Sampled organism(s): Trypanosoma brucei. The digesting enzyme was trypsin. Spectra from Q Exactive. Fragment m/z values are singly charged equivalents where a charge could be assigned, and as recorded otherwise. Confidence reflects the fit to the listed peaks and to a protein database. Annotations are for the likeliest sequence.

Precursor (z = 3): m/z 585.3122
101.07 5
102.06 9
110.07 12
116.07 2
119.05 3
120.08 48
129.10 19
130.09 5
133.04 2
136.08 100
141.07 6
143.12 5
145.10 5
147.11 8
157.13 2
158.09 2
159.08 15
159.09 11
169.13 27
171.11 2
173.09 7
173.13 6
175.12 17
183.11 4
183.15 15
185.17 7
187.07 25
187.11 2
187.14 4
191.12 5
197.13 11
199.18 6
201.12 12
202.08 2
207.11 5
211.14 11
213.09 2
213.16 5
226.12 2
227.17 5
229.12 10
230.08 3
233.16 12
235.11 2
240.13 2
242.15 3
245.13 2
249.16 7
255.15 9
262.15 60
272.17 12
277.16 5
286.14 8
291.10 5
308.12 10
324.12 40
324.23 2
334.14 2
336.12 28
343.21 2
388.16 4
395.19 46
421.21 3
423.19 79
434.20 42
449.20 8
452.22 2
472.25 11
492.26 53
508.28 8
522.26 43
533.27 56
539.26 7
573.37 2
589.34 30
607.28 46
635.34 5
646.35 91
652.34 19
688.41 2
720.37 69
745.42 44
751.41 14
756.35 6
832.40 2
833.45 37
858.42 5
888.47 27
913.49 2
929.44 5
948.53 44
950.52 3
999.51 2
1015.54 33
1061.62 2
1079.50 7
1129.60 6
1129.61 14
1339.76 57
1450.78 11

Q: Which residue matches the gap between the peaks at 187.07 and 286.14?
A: Gap 99.07: valine (V), residue mass 99.07.

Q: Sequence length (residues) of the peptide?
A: 15 residues in total.

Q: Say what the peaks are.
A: [(175.12, "y1+"), (452.22, "y3+"), (539.26, "y4+"), (652.34, "y5+"), (751.41, "y6+"), (888.47, "y7+"), (1129.61, "y9+"), (1339.76, "y11+"), (187.07, "b2+"), (286.14, "b3+"), (158.09, "y1-NH3+"), (999.51, "y8-NH3+"), (1450.78, "y12-H2O+"), (159.08, "a2+"), (324.23, "internal-PIL"), (589.34, "internal-PILQH"), (688.41, "internal-PILQHV"), (101.07, "immonium Q"), (102.06, "immonium E"), (110.07, "immonium H"), (136.08, "immonium Y")]

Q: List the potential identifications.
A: GEVEPILQHVISYNR (confidence 99%)

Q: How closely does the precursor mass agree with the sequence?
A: m/z calculated: 585.3126. Resulting error: -0.6 ppm.

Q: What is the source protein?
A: Paraflagellar rod component (Tb08.29O9.260, Q580G8), residues 588 to 602.

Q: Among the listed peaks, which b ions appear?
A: b2 and b3.

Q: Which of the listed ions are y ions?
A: y1, y3, y4, y5, y6, y7, y9 and y11.